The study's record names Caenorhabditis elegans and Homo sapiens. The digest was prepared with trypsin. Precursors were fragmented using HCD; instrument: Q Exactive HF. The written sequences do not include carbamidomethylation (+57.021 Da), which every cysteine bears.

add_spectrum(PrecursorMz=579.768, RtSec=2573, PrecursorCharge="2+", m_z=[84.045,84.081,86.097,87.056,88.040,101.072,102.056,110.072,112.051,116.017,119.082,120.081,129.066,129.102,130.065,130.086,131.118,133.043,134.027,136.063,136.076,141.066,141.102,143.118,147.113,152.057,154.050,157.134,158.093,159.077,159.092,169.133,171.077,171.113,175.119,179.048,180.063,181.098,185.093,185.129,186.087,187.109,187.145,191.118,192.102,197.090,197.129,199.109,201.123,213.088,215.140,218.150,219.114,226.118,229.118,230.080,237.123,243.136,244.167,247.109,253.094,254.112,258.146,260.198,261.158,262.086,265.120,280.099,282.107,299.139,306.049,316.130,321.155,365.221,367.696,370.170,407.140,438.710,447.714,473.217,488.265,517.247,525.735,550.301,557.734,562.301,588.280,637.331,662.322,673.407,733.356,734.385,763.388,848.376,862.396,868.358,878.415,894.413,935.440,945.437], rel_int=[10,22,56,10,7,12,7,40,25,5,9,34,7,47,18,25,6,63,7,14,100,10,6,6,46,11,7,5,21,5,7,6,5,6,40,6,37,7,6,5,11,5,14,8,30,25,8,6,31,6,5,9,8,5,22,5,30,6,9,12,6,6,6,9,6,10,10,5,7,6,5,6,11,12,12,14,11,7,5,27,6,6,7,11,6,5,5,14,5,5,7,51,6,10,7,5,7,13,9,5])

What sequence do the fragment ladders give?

The precursor m/z of 579.768 at charge 2+ translates to a neutral mass of 1157.521 Da.

y ladder, starting at 19.018 for water plus a proton, read from the C-terminus:
y1 147.113: +128.095 = K
y2 218.150: +71.037 = A
y3 365.221: +147.071 = F
y5 550.301: +185.080 = maybe A + N, or G + Q; order not shown
y6 637.331: +87.030 = S
y7 734.385: +97.054 = P
y8 894.413: +160.028 = C(+57.02)
Spacing between the final y ion and MH+: 264.12 = maybe T + Y; order not shown

Putting the steps together: <gap 264.12>CPS<gap 185.080>FAK. This is not a full sequence.

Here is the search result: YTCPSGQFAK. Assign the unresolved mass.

- YT: calculated 264.111, observed 264.12
- GQ: calculated 185.080, observed 185.080
Total: 1157.518 Da calculated, 1157.521 Da from the precursor.

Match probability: 99%
Peak assignments:
84.045	Q-NH3 immonium
84.081	K-NH3 immonium
101.072	Q immonium
120.081	F immonium
129.102	y1-H2O
130.086	y1-NH3
133.043	C(cam) immonium
136.076	Y immonium
147.113	y1
201.123	y2-NH3
218.150	y2
237.123	a2
247.109	b2-H2O
265.120	b2
365.221	y3
367.696	y7^2
370.170	internal-PSGQ
407.140	b3-H2O
438.710	y8-H2O^2
447.714	y8^2
550.301	y5
588.280	internal-PSGQFA
637.331	y6
734.385	y7
894.413	y8